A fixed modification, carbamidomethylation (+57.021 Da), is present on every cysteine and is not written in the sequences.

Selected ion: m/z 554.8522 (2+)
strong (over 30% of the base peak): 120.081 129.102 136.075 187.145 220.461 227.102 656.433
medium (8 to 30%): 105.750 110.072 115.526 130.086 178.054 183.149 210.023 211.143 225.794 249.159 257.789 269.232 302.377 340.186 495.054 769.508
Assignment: LPELPTLVVK - high
Modified residues: none | Molecular formula: C53H93N11O14 | Monoisotopic mass: 1107.6903 Da | Mass error: -0.5 ppm | Share of listed intensity explained: 28% | Cleavages seen: 3 of 9 | Observed mass: 1107.690 Da
Identified fragments: 656.433 y6; 769.508 y7 +L; 211.143 b2 +LP; 340.186 b3 +E; 129.102 y1-H2O; 130.086 y1-NH3; 183.149 a2

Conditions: Digestion: trypsin. Instrument = Orbitrap Fusion. These are deconvoluted peaks, so an ion of higher charge, the precursor included, can appear at its 1+ m/z.